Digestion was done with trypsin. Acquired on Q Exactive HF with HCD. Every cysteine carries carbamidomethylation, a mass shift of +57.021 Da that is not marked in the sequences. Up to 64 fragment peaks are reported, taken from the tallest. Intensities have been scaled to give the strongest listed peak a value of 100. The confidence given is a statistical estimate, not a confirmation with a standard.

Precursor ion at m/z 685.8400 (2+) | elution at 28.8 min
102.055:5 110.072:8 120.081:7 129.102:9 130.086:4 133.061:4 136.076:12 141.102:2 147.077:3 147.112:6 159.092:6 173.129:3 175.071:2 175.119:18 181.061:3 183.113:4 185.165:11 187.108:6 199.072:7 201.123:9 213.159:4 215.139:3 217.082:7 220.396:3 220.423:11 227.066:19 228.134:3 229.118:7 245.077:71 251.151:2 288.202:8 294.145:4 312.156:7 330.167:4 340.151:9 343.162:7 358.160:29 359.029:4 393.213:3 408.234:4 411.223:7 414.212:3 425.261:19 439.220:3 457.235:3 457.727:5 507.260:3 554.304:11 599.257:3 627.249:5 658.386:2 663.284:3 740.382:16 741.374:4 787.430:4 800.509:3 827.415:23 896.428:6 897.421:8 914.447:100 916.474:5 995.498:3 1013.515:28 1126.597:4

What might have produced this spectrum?
#1 EDLVSSWEHIR (99%)

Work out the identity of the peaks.
102.055 (a_1); 110.072 (imm(H)); 147.077 (int SS-CO); 159.092 (imm(W)); 175.071 (int SS); 175.119 (y_1); 185.165 (int LV-CO); 187.108 (int VS); 201.123 (int DL-CO); 213.159 (int LV); 217.082 (a_2); 227.066 (b_2-H2O); 229.118 (int DL); 245.077 (b_2); 251.151 (int HI); 288.202 (y_2); 330.167 (a_3); 340.151 (b_3-H2O); 358.160 (b_3); 408.234 (y_3-NH3); 414.212 (y_6++); 425.261 (y_3); 439.220 (b_4-H2O); 457.727 (y_7++); 507.260 (y_8++); 554.304 (y_4); 740.382 (y_5); 827.415 (y_6); 896.428 (y_7-H2O); 897.421 (y_7-NH3); 914.447 (y_7); 995.498 (y_8-H2O); 1013.515 (y_8); 1126.597 (y_9)

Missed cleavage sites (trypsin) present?
Zero missed sites.

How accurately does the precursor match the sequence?
m/z calculated: 685.8386. Resulting error: +2.1 ppm.

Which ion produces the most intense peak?
Ion: y_7. m/z: 914.447. Corresponds to the last 7 residues (SSWEHIR), charge 1+.